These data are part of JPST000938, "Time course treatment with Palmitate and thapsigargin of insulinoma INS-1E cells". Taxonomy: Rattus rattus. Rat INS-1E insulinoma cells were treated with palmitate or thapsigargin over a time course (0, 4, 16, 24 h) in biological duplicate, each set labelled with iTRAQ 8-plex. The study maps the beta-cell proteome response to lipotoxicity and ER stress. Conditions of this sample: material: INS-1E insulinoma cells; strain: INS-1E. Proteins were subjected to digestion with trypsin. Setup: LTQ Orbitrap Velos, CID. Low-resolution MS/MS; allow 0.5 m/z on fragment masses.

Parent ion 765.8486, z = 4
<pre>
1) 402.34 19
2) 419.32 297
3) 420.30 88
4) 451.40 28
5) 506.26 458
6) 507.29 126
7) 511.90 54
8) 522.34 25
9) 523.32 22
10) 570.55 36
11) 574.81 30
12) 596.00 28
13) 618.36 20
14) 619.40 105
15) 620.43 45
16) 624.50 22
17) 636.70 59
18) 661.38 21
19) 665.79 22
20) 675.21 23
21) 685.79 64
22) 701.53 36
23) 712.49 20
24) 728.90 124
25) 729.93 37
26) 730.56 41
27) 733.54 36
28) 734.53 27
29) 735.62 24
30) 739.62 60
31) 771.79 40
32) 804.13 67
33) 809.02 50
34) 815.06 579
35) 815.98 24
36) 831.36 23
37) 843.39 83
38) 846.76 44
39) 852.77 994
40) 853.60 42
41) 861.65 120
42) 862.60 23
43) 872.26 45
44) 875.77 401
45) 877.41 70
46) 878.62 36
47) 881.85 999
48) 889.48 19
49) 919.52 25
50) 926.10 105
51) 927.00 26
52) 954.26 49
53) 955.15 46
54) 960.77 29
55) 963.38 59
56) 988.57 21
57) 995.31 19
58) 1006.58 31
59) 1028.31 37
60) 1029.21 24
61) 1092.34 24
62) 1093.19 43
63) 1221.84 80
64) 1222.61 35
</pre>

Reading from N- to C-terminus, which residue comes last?
Arginine, i.e. R.

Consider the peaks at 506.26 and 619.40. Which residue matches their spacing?
The step is 113.14; leucine or isoleucine (L/I) has residue mass 113.08 and matches it.

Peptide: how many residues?
It contains 24 residues.

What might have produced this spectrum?
1) [iTRAQ8plex]-SRHSSYPAGTEEDEGM[Oxidation]EEELSPFR: 0.99

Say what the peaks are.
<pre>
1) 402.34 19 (unassigned)
2) 419.32 297 (y3)
3) 420.30 88 (y3 isotope)
4) 451.40 28 (unassigned)
5) 506.26 458 (y4)
6) 507.29 126 (y4 isotope)
7) 511.90 54 (unassigned)
8) 522.34 25 (unassigned)
9) 523.32 22 (unassigned)
10) 570.55 36 (unassigned)
11) 574.81 30 (unassigned)
12) 596.00 28 (unassigned)
13) 618.36 20 (unassigned)
14) 619.40 105 (y5)
15) 620.43 45 (y5 isotope)
16) 624.50 22 (unassigned)
17) 636.70 59 (unassigned)
18) 661.38 21 (unassigned)
19) 665.79 22 (unassigned)
20) 675.21 23 (unassigned)
21) 685.79 64 (unassigned)
22) 701.53 36 (unassigned)
23) 712.49 20 (unassigned)
24) 728.90 124 (b17^3)
25) 729.93 37 (unassigned)
26) 730.56 41 (unassigned)
27) 733.54 36 (unassigned)
28) 734.53 27 (unassigned)
29) 735.62 24 (unassigned)
30) 739.62 60 (unassigned)
31) 771.79 40 (unassigned)
32) 804.13 67 (unassigned)
33) 809.02 50 (unassigned)
34) 815.06 579 (b19^3)
35) 815.98 24 (unassigned)
36) 831.36 23 (unassigned)
37) 843.39 83 (unassigned)
38) 846.76 44 (unassigned)
39) 852.77 994 (b20^3 or b13-H2O^2)
40) 853.60 42 (unassigned)
41) 861.65 120 (b13^2)
42) 862.60 23 (unassigned)
43) 872.26 45 (unassigned)
44) 875.77 401 (unassigned)
45) 877.41 70 (y7)
46) 878.62 36 (unassigned)
47) 881.85 999 (b21^3)
48) 889.48 19 (unassigned)
49) 919.52 25 (unassigned)
50) 926.10 105 (b14^2)
51) 927.00 26 (unassigned)
52) 954.26 49 (unassigned)
53) 955.15 46 (unassigned)
54) 960.77 29 (unassigned)
55) 963.38 59 (unassigned)
56) 988.57 21 (y8-H2O)
57) 995.31 19 (unassigned)
58) 1006.58 31 (y8)
59) 1028.31 37 (unassigned)
60) 1029.21 24 (unassigned)
61) 1092.34 24 (unassigned)
62) 1093.19 43 (unassigned)
63) 1221.84 80 (b19^2)
64) 1222.61 35 (unassigned)
</pre>

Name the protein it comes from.
Bcl2-associated agonist of cell death (Bad, O35147, Rattus norvegicus), residues 109 to 132.

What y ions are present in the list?
y3, y4, y5, y7 and y8.

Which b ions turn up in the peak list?
b13, b14, b17, b19 and b21.